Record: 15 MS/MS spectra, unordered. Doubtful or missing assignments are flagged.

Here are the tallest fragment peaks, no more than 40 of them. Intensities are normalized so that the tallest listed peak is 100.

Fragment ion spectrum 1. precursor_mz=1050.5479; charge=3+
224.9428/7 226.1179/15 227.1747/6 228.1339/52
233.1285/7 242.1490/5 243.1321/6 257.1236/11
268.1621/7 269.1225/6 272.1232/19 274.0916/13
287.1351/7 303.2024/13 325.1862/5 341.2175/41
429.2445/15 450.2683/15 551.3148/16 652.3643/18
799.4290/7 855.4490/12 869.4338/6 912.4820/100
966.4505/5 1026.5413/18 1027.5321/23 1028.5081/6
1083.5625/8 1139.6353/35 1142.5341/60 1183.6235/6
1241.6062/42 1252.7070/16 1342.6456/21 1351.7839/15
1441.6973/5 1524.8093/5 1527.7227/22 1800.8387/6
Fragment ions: nothing assigned
Assignment: none found

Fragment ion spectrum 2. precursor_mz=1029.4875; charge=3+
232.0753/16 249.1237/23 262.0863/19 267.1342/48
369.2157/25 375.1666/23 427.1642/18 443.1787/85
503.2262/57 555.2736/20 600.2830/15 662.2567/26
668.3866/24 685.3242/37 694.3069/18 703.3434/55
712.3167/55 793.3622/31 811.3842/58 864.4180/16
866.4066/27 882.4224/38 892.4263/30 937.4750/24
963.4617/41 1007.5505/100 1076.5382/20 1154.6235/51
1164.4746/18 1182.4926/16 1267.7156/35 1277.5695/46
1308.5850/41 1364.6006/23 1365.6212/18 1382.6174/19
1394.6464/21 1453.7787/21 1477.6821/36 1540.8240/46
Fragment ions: 249.1237 [y2-H2O] | 267.1342 [y2] | 369.2157 [internal PTAV] | 375.1666 [internal PYN] | 427.1642 [y3] | 443.1787 [internal PTED] | 503.2262 [internal PYNQ] | 600.2830 [internal PYNQP] | 685.3242 [b6-H2O] | 703.3434 [b6] | 866.4066 [y8] | 1308.5850 [y12] | 1364.6006 [b12-H2O] | 1382.6174 [b12] | 1477.6821 [b13-H2O]
Assignment: SLPYNQPGTC[+57.0215]YTLVALPTEDPTAVAC[+57.0215]TF (toss-up, 60%)

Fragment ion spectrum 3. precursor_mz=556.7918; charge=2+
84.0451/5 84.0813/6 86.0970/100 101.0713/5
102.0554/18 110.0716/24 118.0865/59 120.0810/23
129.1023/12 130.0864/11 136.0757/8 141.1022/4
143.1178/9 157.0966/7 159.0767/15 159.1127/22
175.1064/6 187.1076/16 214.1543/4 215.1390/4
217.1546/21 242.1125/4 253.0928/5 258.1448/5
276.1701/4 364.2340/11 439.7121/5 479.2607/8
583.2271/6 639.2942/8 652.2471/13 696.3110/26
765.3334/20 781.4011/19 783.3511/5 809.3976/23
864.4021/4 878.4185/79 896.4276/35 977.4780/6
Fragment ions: 86.0970 [imm L/I] | 110.0716 [imm H] | 118.0865 [y1] | 159.1127 [internal SV-CO] | 187.1076 [internal SV] | 217.1546 [y2] | 253.0928 [internal HD] | 258.1448 [internal GLS] | 364.2340 [b3] | 439.7121 [b8-H2O²⁺] | 479.2607 [b4] | 639.2942 [b5] | 696.3110 [b6] | 781.4011 [a7] | 809.3976 [b7] | 878.4185 [b8-H2O] | 896.4276 [b8] | 977.4780 [b9-H2O]
Assignment: LLHDC[+57.0215]GLSVV (near certain, 99%)
Theoretical neutral mass: 1111.5696 Da
Bonds covered: 7 of 9
Species: Mus musculus

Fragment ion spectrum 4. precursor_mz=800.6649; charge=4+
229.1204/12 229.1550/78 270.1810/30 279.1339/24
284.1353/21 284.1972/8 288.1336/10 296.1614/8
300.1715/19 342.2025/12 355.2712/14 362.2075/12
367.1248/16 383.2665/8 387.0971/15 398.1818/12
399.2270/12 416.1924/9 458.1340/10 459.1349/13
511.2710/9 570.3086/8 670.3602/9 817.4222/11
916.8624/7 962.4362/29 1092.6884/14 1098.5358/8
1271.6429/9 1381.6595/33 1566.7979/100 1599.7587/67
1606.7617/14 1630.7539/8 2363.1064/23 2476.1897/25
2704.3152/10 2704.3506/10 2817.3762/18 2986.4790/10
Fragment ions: 270.1810 [b3] | 284.1353 [y2] | 284.1972 [internal GIL] | 342.2025 [internal ILD] | 355.2712 [a4] | 383.2665 [b4] | 399.2270 [internal GILD] | 670.3602 [y6] | 817.4222 [y7] | 1381.6595 [y12] | 1606.7617 [y14] | 2363.1064 [y20] | 2476.1897 [y21] | 2704.3152 [y23] | 2817.3762 [y24]
Assignment: LVGILDILDEENRLPQPSDQHFTSVVHQ (very likely, 90%)
Theoretical neutral mass: 3198.6309 Da
Bonds covered: 10 of 27
Species: Mus musculus

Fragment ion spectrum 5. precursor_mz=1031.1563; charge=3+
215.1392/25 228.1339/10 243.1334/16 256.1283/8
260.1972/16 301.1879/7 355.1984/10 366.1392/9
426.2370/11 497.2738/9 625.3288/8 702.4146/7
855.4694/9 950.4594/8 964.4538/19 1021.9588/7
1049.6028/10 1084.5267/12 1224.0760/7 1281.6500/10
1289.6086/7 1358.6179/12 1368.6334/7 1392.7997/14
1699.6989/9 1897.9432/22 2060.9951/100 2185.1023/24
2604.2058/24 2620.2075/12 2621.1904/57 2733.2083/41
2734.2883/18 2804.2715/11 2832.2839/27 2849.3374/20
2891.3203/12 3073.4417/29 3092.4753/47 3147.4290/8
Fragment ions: nothing assigned
Assignment: no reliable match

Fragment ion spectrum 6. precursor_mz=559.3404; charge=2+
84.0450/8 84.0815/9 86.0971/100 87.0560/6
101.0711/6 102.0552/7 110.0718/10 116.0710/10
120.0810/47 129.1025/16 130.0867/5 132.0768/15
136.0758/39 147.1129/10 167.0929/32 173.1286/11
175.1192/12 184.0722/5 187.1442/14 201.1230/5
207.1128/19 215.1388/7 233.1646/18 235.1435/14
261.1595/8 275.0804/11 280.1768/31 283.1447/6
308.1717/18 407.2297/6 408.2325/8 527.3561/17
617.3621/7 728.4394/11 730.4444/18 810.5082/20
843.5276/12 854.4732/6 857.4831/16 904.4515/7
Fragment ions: 84.0815 [imm K-NH3] | 86.0971 [imm L/I] | 110.0718 [imm H] | 129.1025 [y1-H2O] | 130.0867 [y1-NH3] | 147.1129 [y1] | 167.0929 [a1] | 280.1768 [a2] | 308.1717 [b2] | 527.3561 [y5] | 810.5082 [y8]
Assignment: [+57.0215]-HLPSVPGLLK (long shot, 30%) or H[+57.0215]LPSVPGLLK (long shot, 10%)
Too few site-determining ions to place the modification firmly.

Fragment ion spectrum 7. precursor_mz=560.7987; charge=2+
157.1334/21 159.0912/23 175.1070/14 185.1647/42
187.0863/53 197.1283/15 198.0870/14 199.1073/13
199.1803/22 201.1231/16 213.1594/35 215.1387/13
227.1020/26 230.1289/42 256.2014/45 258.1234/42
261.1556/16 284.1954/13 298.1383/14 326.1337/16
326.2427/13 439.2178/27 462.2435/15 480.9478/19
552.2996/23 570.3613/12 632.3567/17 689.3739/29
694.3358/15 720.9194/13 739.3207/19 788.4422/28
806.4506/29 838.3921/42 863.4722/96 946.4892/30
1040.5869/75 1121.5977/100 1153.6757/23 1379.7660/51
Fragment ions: 159.0912 [imm W] | 175.1070 [y2] | 230.1289 [a2] | 258.1234 [b2] | 462.2435 [internal PGLHG] | 806.4506 [y9] | 863.4722 [y10] | 946.4892 [b10]
Assignment: AWGPGLHGGIVG (toss-up, 60%)

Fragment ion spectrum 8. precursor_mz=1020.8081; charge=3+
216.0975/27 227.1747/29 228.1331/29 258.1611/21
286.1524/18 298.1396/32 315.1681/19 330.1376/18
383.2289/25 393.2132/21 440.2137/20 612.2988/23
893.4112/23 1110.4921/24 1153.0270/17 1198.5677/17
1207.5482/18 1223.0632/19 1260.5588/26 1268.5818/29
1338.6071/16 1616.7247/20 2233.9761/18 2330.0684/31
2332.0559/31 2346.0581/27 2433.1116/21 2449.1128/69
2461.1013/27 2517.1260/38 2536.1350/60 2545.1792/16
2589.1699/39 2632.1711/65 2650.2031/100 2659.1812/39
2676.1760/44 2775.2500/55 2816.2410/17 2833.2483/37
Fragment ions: 227.1747 [b2] | 893.4112 [b16²⁺] | 1616.7247 [y13] | 2332.0559 [y19] | 2816.2410 [y24-H2O]
Assignment: ILNEDGSPN[+0.9840]LDFKPEDQPHFDIKDEF (long shot, 35%) or ILN[+0.9840]EDGSPNLDFKPEDQPHFDIKDEF (long shot, 20%)
Too few site-determining ions to place the modification firmly.

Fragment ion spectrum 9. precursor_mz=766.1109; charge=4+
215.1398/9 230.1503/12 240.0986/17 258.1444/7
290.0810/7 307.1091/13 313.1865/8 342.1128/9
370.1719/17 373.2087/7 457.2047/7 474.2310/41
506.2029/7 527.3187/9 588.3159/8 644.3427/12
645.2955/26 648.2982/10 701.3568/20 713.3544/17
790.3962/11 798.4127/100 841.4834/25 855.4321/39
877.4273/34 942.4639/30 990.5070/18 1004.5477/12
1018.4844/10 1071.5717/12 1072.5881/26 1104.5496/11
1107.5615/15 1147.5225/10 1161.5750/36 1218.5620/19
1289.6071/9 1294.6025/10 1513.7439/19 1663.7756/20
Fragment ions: 370.1719 [b5] | 457.2047 [y4-NH3] | 474.2310 [y4] | 644.3427 [y6] | 701.3568 [y7] | 798.4127 [y8] | 855.4321 [y9] | 877.4273 [y21²⁺] | 942.4639 [y10] | 1294.6025 [b32²⁺] | 1663.7756 [b20]
Assignment: GPSGAP[+15.9949]GPDGNKGEAGAVGAP[+15.9949]GSAGASGPGGLP[+15.9949]GER (long shot, 35%)

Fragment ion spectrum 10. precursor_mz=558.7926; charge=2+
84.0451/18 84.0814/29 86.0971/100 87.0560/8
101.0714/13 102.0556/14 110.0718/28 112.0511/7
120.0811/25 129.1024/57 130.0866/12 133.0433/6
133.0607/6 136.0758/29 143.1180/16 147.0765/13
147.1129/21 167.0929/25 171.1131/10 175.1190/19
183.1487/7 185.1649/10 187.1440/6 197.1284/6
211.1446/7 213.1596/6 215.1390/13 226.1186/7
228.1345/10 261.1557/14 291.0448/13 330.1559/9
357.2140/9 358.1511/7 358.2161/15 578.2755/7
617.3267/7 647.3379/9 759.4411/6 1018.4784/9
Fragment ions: 84.0814 [imm K-NH3] | 86.0971 [imm L/I] | 87.0560 [imm N] | 110.0718 [imm H] | 129.1024 [y1-H2O] | 130.0866 [y1-NH3] | 136.0758 [imm Y] | 143.1180 [internal GL-CO] | 147.1129 [y1] | 167.0929 [a1] | 171.1131 [internal GL] | 187.1440 [internal LT-CO] | 197.1284 [internal LT-H2O] | 215.1390 [internal LT] | 228.1345 [internal LN] | 261.1557 [y2] | 330.1559 [a2] | 357.2140 [y3-NH3] | 358.1511 [b2] | 759.4411 [y8]
Assignment: [+57.0215]-HYGGLTGLNK (long shot, 35%)

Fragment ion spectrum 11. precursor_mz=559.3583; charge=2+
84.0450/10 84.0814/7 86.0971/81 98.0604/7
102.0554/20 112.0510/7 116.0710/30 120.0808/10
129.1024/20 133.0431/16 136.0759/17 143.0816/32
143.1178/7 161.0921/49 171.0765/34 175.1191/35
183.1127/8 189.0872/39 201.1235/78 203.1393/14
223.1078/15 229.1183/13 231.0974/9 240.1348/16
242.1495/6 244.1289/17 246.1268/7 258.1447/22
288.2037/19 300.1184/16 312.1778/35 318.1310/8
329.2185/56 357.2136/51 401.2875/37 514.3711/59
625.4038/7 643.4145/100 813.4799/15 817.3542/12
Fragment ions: nothing assigned
Assignment: none found

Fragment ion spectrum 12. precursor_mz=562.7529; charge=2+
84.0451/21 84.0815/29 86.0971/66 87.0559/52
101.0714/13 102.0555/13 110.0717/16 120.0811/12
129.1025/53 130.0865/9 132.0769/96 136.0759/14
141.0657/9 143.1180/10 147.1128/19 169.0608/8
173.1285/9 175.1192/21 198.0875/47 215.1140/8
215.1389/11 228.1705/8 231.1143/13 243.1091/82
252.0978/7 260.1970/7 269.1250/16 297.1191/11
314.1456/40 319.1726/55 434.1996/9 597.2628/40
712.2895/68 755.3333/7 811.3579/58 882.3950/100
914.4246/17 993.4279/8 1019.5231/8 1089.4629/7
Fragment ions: 84.0451 [imm Q-NH3] | 87.0559 [a1] | 101.0714 [imm Q] | 136.0759 [imm Y] | 175.1192 [y1] | 215.1140 [a2] | 243.1091 [b2] | 297.1191 [b3-NH3] | 314.1456 [b3] | 319.1726 [y3] | 434.1996 [y4] | 597.2628 [y5] | 712.2895 [y6] | 811.3579 [y7] | 882.3950 [y8] | 993.4279 [y9-NH3]
Assignment: [+57.0215]-GQAVDYDGSR (likely, 70%)

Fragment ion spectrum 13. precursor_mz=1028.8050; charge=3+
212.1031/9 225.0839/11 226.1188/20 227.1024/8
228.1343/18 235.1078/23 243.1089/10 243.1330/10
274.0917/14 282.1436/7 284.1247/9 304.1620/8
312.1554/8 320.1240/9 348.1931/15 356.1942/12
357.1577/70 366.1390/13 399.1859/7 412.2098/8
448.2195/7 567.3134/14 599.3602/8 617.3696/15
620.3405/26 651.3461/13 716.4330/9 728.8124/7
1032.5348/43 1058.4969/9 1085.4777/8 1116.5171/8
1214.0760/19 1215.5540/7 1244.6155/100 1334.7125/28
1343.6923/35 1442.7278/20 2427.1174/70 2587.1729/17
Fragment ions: nothing assigned
Assignment: unidentified

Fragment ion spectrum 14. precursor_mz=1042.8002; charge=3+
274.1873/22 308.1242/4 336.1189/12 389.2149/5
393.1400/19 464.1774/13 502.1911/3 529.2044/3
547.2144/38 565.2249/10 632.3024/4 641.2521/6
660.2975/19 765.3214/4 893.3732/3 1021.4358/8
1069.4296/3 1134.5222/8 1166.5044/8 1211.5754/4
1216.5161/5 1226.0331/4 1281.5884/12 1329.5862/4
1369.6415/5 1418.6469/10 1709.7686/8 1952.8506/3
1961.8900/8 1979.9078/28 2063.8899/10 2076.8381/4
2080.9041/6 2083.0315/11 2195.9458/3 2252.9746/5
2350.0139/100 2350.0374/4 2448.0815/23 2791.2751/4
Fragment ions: 274.1873 [y2] | 308.1242 [a2] | 336.1189 [b2] | 389.2149 [y3] | 393.1400 [b3] | 464.1774 [b4] | 547.2144 [b5-H2O] | 565.2249 [b5] | 660.2975 [b6-H2O] | 765.3214 [y6] | 893.3732 [y7] | 1021.4358 [y8] | 1134.5222 [y9] | 1166.5044 [y20-H2O²⁺] | 1281.5884 [y10] | 1418.6469 [y11] | 1709.7686 [y13] | 1952.8506 [y16] | 2063.8899 [y17-NH3] | 2080.9041 [y17] | 2195.9458 [y18] | 2252.9746 [y19] | 2350.0139 [y20] | 2791.2751 [y25]
Assignment: [+57.0215]-YDGATIVPGDQGADYQHFIQQC[+57.0215]TDDVR (likely, 75%)

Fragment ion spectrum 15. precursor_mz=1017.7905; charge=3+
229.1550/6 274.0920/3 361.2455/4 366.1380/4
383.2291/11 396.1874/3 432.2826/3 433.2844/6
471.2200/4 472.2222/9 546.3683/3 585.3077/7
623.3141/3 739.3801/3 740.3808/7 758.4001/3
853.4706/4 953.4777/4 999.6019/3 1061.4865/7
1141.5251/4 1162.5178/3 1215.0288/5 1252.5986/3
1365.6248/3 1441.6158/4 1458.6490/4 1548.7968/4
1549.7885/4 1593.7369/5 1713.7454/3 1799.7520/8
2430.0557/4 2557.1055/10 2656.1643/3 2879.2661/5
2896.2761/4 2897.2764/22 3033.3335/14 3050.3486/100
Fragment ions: nothing assigned
Assignment: not identified

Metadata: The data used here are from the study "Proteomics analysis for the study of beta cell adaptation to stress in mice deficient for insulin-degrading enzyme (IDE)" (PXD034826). The sample comes from Mus musculus. Digestion of the proteins employed trypsin. Analysis was carried out on timsTOF. These are deconvoluted peaks, so an ion of higher charge, the precursor included, can appear at its 1+ m/z.